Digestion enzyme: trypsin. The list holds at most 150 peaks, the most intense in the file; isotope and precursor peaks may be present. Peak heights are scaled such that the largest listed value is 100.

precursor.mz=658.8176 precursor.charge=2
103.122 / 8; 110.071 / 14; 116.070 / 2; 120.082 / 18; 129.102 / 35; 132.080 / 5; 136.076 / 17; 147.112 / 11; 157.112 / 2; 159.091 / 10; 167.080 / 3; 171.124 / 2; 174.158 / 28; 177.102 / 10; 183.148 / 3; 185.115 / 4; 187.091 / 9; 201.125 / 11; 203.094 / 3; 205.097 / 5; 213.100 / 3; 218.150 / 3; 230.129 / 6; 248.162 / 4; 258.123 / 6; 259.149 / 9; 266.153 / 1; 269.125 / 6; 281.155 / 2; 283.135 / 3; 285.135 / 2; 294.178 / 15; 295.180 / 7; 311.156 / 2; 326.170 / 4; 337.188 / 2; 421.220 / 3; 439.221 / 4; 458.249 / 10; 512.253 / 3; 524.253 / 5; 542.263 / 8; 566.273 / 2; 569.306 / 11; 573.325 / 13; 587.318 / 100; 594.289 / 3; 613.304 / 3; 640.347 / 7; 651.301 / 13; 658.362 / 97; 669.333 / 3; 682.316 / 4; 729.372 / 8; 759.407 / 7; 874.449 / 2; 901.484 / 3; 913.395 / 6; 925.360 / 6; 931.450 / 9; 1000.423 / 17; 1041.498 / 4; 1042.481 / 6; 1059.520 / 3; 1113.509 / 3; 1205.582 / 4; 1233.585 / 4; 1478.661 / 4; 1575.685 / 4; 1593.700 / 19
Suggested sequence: AWQGDWPLDTK
Posterior probability: 90%
Also possible: none found
Chemical formula: C61H85N15O18
Calculated mass: 1315.6197 Da
Precursor mass error: +0.7 ppm
Intensity explained: 17%
Bonds covered: 7 of 10
Neutral mass: 1315.621 Da
Cleavage: one end was not made by the enzyme
Order taken from the database: A1-W2, P7-D9
Assigned peaks: y1-H2O (129.102), y1 (147.112), immonium W (159.091), a2 (230.129), y2 (248.162), b2 (258.123), y5 (573.325), y6 (759.407), y7 (874.449), y8 (931.450), y9-H2O (1041.498), y9-NH3 (1042.481), y9 (1059.520)